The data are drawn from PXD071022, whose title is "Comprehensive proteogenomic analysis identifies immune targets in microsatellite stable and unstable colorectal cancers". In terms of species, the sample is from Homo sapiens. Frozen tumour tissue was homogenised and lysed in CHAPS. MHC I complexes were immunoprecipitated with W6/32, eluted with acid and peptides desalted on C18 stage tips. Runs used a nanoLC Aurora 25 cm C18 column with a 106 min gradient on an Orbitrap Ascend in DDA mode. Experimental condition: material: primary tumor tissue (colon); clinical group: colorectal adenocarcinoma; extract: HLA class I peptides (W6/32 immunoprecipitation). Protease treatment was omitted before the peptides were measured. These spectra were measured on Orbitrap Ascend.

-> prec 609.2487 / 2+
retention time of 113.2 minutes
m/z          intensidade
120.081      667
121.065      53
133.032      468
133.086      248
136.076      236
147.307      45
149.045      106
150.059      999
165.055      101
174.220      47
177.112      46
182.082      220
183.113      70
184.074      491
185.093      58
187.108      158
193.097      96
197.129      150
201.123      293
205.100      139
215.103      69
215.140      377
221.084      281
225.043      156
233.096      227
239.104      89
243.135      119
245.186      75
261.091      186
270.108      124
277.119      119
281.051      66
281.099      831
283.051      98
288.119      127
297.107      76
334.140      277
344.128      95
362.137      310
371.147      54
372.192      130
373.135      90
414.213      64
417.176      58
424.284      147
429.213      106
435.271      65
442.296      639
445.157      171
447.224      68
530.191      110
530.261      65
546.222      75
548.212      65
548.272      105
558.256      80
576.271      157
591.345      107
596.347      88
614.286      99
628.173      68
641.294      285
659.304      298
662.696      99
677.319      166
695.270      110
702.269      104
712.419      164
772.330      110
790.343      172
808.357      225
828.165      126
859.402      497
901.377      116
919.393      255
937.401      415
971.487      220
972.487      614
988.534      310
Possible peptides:
  ELFGETMEMM	99%
PTMs: none
Elemental formula: C51H80N10O18S3
Calculated mass: 1216.4814 Da
Precursor mass error: +1.2 ppm
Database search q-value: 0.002
Protein: Laminin subunit beta-3 (LAMB3, Q13751)
Protein positions: 1114-1123
Species: Homo sapiens
Identified fragments: 120.081 = immonium F; 150.059 = y1; 215.140 = a2; 243.135 = b2; 270.108 = internal-GET-H2O; 281.099 = y2; 288.119 = internal-GET; 334.140 = internal-FGE; 344.128 = internal-ETM-H2O; 362.137 = internal-ETM; 372.192 = b3-H2O; 429.213 = b4-H2O; 447.224 = b4; 548.272 = a5; 558.256 = b5-H2O; 576.271 = b5; 659.304 = b6-H2O; 677.319 = b6; 790.343 = b7-H2O; 808.357 = b7; 919.393 = b8-H2O; 937.401 = b8